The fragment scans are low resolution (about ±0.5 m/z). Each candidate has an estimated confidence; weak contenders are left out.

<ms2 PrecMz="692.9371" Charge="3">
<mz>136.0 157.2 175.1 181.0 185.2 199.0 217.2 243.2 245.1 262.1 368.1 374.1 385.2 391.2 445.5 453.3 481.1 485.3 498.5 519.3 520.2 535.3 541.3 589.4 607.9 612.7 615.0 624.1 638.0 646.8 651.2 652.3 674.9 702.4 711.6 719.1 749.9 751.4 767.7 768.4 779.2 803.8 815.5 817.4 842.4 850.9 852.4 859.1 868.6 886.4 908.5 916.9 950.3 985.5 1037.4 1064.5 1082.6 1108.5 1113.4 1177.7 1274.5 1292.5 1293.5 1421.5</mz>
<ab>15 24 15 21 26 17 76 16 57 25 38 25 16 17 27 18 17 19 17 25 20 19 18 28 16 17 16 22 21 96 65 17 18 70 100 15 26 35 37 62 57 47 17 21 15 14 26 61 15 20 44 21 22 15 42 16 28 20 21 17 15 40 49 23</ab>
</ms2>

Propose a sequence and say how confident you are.
1. DEEALEDS[Phospho]AEEKMEESR: 99%

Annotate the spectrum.
175.1: y1 +R
262.1: y2 +S
391.2: y3 +E
520.2: y4 +E
651.2: y5 +M
908.5: y7 +EK
1037.4: y8 +E
519.3: y8²⁺
1108.5: y9 +A
852.4: y14²⁺
916.9: y15²⁺ +E
245.1: b2 +DE
374.1: b3 +E
485.3: b8²⁺
157.2: y1-H2O
589.4: y10-H3PO4²⁺
646.8: y11-H3PO4²⁺
711.6: y12-H3PO4²⁺
751.4: y12-H2O²⁺
217.2: a2
779.2: b13²⁺ or y6
652.3: y5 iso1

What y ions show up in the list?
y1, y2, y3, y4, y5, y7, y8, y9, y14 and y15.

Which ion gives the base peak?
It is y12-H3PO4²⁺ at m/z 711.6: the last 12 residues (EDSAEEKMEESR), charge 2+ after loss of phosphoric acid.